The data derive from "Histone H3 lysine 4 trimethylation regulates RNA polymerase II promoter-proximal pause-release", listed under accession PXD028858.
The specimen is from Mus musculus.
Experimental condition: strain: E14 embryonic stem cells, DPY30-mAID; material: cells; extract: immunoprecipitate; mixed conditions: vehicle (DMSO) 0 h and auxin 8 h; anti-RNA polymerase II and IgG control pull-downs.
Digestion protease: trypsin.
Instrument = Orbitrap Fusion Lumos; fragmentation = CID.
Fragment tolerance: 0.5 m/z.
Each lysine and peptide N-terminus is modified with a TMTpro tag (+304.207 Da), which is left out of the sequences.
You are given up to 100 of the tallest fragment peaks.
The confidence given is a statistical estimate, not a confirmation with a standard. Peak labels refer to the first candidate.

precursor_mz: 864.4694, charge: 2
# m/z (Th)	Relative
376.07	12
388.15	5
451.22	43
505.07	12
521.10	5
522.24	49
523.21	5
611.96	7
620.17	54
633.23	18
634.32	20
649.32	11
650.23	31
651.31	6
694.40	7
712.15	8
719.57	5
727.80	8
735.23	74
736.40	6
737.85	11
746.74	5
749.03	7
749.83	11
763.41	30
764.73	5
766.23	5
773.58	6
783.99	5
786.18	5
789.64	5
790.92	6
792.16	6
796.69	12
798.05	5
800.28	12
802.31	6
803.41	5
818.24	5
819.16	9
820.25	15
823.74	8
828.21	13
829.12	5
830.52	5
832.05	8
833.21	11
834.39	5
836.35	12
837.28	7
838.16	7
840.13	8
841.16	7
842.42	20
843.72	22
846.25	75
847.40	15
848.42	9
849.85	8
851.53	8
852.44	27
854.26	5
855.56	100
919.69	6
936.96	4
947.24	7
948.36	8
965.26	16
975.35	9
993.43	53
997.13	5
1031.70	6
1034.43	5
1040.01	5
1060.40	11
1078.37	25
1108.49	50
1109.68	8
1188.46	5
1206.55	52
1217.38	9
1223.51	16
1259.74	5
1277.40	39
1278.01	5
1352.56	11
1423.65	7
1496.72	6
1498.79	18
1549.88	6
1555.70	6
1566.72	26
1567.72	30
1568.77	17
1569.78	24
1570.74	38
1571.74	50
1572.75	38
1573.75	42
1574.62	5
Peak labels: 451.22 -> y1 +K; 522.24 -> y2 +A; 650.23 -> y3 +Q; 763.41 -> y4 +L; 993.43 -> y6 +ET; 1108.49 -> y7 +D; 1223.51 -> y8 +D; 1352.56 -> y9 +E; 376.07 -> b1 +A; 505.07 -> b2 +E; 620.17 -> b3 +D; 735.23 -> b4 +D; 965.26 -> b6 +ET; 1078.37 -> b7 +L; 1206.55 -> b8 +Q; 1277.40 -> b9 +A; 633.23 -> y3-NH3; 846.25 -> b5-H2O; 947.24 -> b6-H2O; 1060.40 -> b7-H2O; 1188.46 -> b8-H2O; 855.56 -> prec-H2O 2+; 523.21 -> y2 isotope; 651.31 -> y3 isotope; 736.40 -> b4 isotope; 1109.68 -> y7 isotope
First choice: AEDDETLQAK
Match probability: 99%
Also possible: nothing close
Modified residues: only the fixed ones
Formula: C61[13C]14H124N14[15N]4O27
Calculated mass: 1726.9234 Da
Share of listed intensity explained: 50%
Bond coverage: 8 of 9
Precursor neutral mass: 1726.924 Da